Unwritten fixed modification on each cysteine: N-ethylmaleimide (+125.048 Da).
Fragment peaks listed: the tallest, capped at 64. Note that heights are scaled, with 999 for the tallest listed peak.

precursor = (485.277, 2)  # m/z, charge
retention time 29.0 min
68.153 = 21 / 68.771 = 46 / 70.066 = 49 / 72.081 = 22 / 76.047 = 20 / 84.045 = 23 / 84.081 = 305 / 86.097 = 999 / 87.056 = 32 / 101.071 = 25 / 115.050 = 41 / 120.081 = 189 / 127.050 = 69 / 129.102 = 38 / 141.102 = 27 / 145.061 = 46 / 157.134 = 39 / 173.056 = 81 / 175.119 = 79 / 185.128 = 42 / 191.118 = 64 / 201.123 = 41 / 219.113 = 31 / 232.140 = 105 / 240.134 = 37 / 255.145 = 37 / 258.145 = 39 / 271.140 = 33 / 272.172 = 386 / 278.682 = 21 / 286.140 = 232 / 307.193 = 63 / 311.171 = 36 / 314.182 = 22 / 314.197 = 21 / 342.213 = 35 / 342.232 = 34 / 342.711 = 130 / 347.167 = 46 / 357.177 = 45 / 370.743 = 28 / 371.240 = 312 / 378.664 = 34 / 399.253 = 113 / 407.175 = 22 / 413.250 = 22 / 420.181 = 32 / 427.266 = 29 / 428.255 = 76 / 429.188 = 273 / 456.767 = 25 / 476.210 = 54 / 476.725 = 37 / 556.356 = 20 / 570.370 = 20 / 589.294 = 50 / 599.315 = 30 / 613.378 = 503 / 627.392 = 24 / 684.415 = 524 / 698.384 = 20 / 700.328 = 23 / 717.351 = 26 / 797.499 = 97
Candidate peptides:
  GDLAK[+114.0429]VPR (almost certain, 99%)
Elemental formula: C41H72N14O13
Calculated mass: 968.5403 Da
Bond coverage: 7 of 7
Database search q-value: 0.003
Measured neutral mass: 968.539 Da
Order not shown by the fragments: none
Fragment annotation: 70.066 immonium P; 72.081 immonium V; 86.097 immonium L/I; 145.061 a2; 157.134 internal-LA-CO; 173.056 b2; 175.119 y1; 185.128 internal-LA; 255.145 y2-NH3; 258.145 a3; 272.172 y2; 286.140 b3; 307.193 y4^2+; 314.182 internal-AK[+114.0429]; 342.213 internal-K[+114.0429]V; 342.711 y5^2+; 357.177 b4; 371.240 y3; 399.253 y6^2+; 413.250 internal-AK[+114.0429]V; 427.266 internal-LAK[+114.0429]; 456.767 y7^2+; 599.315 b5; 613.378 y4; 684.415 y5; 698.384 b6; 797.499 y6

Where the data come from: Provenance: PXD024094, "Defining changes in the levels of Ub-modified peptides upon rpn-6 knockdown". The sample material stems from Caenorhabditis elegans. Sample conditions: material: whole worms; genotype: wild type; time: day 5 of adulthood; extract: diGly (K-ε-GG) peptide enrichment; treatment: rpn-6 RNAi. Digestion protease: trypsin. Fragmentation by HCD; spectra measured on Q Exactive HF.